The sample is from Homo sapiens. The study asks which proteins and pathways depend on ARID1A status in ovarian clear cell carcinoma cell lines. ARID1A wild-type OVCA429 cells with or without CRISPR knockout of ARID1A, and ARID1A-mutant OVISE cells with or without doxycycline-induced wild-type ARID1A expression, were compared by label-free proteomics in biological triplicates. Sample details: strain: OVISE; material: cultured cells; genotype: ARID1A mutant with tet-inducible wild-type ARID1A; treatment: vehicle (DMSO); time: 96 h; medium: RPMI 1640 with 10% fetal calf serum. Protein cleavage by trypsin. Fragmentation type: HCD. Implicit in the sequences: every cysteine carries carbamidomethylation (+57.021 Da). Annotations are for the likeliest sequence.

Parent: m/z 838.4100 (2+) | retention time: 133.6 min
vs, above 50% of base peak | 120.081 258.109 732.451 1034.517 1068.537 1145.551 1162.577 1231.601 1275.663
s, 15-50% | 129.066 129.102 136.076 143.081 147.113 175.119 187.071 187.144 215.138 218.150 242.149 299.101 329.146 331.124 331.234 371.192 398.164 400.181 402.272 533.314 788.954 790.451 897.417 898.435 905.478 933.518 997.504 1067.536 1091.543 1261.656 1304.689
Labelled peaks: 1162.577 is y11, 1034.517 is y10, 258.109 is int(QE), 1275.663 is y12, 1145.551 is y11-17, 905.478 is y9, 143.081 is b2, 218.150 is y2, 400.181 is b5, 147.113 is y1, 129.102 is y1-18, 790.451 is y8, 402.272 is y4, 371.192 is int(ELQ), 329.146 is int(AAGE), 242.149 is int(LQ), 331.234 is y3, 533.314 is y5, 187.071 is int(GE), 129.066 is int(AG)
First choice: AAAGELQEDSGLMALAK selected as M+1
ID confidence: 0.90
Lower-ranked matches: none close
Modifications: none | Monoisotopic mass: 1673.8294 Da | Share of listed intensity explained: 58% | Backbone bonds with an ion: 11 of 16 | Species: Homo sapiens